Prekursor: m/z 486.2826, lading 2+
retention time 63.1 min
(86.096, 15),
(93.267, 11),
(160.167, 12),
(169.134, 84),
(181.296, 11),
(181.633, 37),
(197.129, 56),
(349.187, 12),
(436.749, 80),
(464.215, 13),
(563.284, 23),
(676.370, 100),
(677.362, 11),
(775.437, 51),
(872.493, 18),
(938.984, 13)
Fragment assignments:
349.187 → y3 +AMK
464.215 → y4 +D
563.284 → y5 +V
676.370 → y6 +L
775.437 → y7 +V
872.493 → y8 +P
436.749 → y8^2+
197.129 → b2 +VP
169.134 → a2
86.096 → immonium L/I
Sequence: VPVLVDAMK (prob. 0.99)
Modifications: none
Monoisotopic mass: 970.5521 Da
Bond coverage: 6 of 8
Measured neutral mass: 970.551 Da
Order taken from the database: A7-K9

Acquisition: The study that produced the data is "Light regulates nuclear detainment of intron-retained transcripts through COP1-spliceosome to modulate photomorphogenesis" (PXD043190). The specimen is from Arabidopsis thaliana. Experimental condition: genotype: DCS3 overexpression (HA tag); treatment: immunoprecipitation bait DCS3 (HA tag). For digestion, trypsin was used. MS2 spectra: HCD, acquired on Orbitrap Fusion.